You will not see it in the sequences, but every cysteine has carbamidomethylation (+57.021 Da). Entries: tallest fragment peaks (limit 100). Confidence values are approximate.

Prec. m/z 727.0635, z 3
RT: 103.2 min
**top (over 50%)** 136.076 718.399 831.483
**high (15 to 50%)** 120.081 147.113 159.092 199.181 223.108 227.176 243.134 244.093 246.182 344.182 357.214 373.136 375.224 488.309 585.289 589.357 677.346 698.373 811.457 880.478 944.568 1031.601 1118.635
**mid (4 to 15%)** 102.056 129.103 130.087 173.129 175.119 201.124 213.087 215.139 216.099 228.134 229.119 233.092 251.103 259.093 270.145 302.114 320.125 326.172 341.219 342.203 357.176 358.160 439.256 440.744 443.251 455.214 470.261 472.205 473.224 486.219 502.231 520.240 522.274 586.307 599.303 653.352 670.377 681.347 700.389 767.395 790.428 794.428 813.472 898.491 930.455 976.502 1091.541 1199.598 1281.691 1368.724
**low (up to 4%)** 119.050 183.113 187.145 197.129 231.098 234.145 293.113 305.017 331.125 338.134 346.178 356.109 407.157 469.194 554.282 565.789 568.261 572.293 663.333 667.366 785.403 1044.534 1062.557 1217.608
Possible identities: {"LLNEEVLSYSSLLETIEVK": "99%"}
Chemical formula: C98H163N21O34; Error: +0.7 ppm; Explained intensity: 82%; Bond coverage: 17 of 18; Protein match: Nesprin-1 (SYNE1, Q8NF91); Location: 3434-3452; Taxon: Homo sapiens; Precursor neutral mass: 2178.169 Da
Marked peaks:
- y1, 147.113
- y2, 246.182
- y3, 375.224
- y4, 488.309
- y5, 589.357
- y6, 718.399
- y7, 831.483
- y8, 944.568
- y9, 1031.601
- y10, 1118.635
- y11, 1281.691
- y12, 1368.724
- b2, 227.176
- b3, 341.219
- b4, 470.261
- b5, 599.303
- b6, 698.373
- b7, 811.457
- b8, 898.491
- y1-H2O, 129.103
- y1-NH3, 130.087
- y3-H2O, 357.214
- y6-H2O, 700.389
- y7-H2O, 813.472
- b6-NH3, 681.347
- b7-NH3, 794.428
- b8-H2O, 880.478
- b9-NH3, 1044.534
- b11-H2O, 1217.608
- a2, 199.181
- a6, 670.377
- int. LS-CO, 173.129
- int. LS-H2O, 183.113
- int. TI-CO, 187.145
- int. TI-H2O, 197.129
- int. LS, 201.124
- int. ET-H2O, 213.087
- int. TI, 215.139
- int. NE-CO, 216.099
- int. SY-CO, 223.108
- int. LN, 228.134
- int. EV, 229.119
- int. ET, 231.098
- int. SY-H2O, 233.092
- int. LE, 243.134
- int. NE, 244.093
- int. SY, 251.103
- int. EE, 259.093
- int. SYS-H2O, 320.125
- int. LET-H2O, 326.172
- int. SYS, 338.134
- int. EVL, 342.203
- int. LET, 344.182
- int. LNE, 357.176
- int. EEV, 358.160
- int. NEE, 373.136
- int. SLLE, 443.251
- int. NEEV, 472.205
- int. ETIE, 473.224
- int. LNEE, 486.219
- imm(E), 102.056
- imm(Y), 136.076

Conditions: The analysed material came from Homo sapiens. Recorded for this sample: material: kidney tissue; method: LC-MS/MS, Q Exactive HF. The proteins were cleaved with trypsin. These are HCD spectra.